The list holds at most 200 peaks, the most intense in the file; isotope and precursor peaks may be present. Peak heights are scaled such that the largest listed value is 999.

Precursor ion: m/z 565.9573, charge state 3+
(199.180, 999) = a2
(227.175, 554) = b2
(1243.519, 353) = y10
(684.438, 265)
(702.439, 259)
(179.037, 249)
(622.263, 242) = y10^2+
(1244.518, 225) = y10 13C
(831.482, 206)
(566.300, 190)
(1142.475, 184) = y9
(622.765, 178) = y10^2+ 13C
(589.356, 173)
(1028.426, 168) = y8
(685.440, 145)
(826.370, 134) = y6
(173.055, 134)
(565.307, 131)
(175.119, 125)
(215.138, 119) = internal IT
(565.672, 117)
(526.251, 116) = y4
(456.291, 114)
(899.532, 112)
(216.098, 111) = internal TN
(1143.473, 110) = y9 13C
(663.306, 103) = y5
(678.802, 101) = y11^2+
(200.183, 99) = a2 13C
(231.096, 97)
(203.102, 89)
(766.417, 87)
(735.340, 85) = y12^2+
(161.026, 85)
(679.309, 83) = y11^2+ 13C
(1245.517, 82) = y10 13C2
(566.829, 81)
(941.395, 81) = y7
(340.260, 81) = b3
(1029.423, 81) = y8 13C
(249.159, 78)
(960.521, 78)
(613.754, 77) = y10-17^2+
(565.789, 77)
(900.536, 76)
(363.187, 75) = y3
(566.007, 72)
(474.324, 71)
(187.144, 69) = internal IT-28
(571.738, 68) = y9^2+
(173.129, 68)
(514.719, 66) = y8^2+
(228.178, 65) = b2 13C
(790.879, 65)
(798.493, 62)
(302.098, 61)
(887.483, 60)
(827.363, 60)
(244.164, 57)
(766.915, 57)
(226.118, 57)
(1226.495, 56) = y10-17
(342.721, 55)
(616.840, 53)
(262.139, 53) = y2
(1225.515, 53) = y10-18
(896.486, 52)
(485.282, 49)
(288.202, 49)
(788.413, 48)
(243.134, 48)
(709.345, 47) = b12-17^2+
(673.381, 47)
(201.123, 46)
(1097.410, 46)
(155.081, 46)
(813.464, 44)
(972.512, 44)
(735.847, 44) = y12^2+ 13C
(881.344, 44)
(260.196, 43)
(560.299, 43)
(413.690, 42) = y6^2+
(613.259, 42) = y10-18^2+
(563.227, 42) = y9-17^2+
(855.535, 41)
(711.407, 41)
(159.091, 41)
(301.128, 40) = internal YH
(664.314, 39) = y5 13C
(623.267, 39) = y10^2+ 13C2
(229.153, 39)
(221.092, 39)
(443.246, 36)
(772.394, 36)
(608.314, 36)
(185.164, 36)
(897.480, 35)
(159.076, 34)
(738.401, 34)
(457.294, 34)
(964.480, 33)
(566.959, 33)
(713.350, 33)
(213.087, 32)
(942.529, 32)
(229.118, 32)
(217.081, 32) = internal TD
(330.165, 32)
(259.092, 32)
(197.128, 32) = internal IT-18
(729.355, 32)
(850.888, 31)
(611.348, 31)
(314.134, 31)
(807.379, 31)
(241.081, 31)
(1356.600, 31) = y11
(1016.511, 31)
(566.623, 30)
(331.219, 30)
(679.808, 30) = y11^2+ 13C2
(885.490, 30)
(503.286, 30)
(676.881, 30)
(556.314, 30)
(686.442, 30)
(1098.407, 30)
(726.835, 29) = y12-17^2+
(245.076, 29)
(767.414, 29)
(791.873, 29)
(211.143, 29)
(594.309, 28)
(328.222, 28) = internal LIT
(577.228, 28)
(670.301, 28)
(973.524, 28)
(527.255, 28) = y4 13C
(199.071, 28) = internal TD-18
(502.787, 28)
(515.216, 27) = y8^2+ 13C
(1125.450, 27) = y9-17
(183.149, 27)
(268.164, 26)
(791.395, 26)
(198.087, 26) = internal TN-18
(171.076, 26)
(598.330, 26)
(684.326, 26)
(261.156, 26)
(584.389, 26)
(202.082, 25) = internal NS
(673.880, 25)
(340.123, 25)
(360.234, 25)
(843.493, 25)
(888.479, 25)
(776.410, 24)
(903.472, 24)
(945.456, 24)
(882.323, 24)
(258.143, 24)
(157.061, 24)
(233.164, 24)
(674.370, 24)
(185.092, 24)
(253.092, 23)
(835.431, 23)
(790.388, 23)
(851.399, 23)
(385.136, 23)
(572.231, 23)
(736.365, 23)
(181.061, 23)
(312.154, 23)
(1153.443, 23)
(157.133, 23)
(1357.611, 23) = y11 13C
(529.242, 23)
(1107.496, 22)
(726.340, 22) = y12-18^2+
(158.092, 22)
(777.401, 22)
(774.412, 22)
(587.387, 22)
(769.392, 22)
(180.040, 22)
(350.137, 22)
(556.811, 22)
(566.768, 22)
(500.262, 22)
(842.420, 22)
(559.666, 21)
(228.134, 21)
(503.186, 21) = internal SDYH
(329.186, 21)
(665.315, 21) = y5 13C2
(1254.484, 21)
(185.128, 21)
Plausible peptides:
1. LLLITNSDYHYTDK: confident
Modifications: none; Chemical formula: C77H118N18O25; Calculated monoisotopic mass: 1694.8516 Da; Bonds covered: 11 of 13; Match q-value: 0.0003; Neutral mass: 1694.850 Da; Residues whose order the peaks leave open: D13-K14

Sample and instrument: The origin of the sample is Nicotiana benthamiana. Sample details: material: leaf; treatment: vehicle (DMSO). Proteins were proteolysed with trypsin. The instrument in this experiment was Q Exactive; ions were fragmented by HCD.